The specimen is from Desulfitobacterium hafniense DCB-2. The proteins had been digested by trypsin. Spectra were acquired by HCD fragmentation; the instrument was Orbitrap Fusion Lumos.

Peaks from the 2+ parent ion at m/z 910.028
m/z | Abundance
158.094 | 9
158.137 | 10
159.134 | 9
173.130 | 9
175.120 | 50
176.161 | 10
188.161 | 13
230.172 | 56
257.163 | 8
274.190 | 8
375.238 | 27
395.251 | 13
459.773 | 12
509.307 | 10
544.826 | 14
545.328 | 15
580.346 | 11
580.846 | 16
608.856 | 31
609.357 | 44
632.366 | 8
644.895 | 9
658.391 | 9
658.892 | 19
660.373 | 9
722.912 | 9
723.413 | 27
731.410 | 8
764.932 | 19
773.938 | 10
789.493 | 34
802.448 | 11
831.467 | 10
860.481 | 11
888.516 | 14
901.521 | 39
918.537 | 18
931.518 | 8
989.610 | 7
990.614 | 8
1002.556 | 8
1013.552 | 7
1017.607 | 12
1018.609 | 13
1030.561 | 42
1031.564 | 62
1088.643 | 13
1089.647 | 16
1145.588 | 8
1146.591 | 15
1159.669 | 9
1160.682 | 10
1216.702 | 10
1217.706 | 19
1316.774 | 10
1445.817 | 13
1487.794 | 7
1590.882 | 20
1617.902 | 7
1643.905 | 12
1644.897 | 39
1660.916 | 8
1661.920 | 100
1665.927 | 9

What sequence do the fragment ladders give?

Since the precursor at m/z 910.028 has charge 2+, its neutral mass is 1818.041 Da.

Beginning at water plus a proton (19.018), read the y ions from the C-terminus:
y1 175.120: +156.102 = R
y2 274.190: +99.070 = V
y3 375.238: +101.048 = T
y ion 660.373: +285.135 = a gap consistent with E + R, or V + W
y ion 731.410: +71.037 = A
y ion 802.448: +71.038 = A
y ion 901.521: +99.073 = V
y ion 1030.561: +129.040 = E
y ion 1145.588: +115.027 = D
Gap from the last y ion to MH+: 673.46 = a gap consistent with K(+229.16) + S, after taking off the terminal +229.16

Take a proton (1.007) as the start and read the b series from the N-terminus:
b ion 789.493: +788.486 = a stretch that the mass alone does not identify
b ion 918.537: +129.044 = E
b ion 1017.607: +99.070 = V
b ion 1088.643: +71.036 = A
b ion 1216.702: +128.059 = a gap consistent with Q, or A + G

Given the precursor mass, the b ion at 1216.702 and the y ion at 660.373 break bonds that are 57.02 apart: G
Given the precursor mass, the b ion at 1216.702 and the y ion at 375.238 break bonds that are 228.12 apart: a gap consistent with D + L/I, or E + V

These singly charged ions give only part of the sequence: [673.46 Da]DEVAAG[228.12 Da]TVR.

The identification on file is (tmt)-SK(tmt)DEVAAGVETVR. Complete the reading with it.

- (tmt)-SK(tmt): calculated 673.453, observed 673.46
- VE: calculated 228.111, observed 228.12
The whole peptide comes to 1818.025 Da, against 1818.041 measured.

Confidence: 99%
Assigned peaks:
175.12  y1+
274.19  y2+
375.24  y3+
660.37  y6+
731.41  y7+
802.45  y8+
901.52  y9+
1030.56  y10+
1145.59  y11+
789.49  b3+
918.54  b4+
1017.61  b5+
1088.64  b6+
544.83  b6++
580.35  b7++
1216.70  b8+
608.86  b8++
658.39  b9++
722.91  b10++
158.09  y1-NH3+
257.16  y2-NH3+
989.61  a5+
230.17  whole tag
545.33  b6++ M+1
609.36  b8++ M+1
990.61  a5+ M+1
1018.61  b5+ M+1
1089.65  b6+ M+1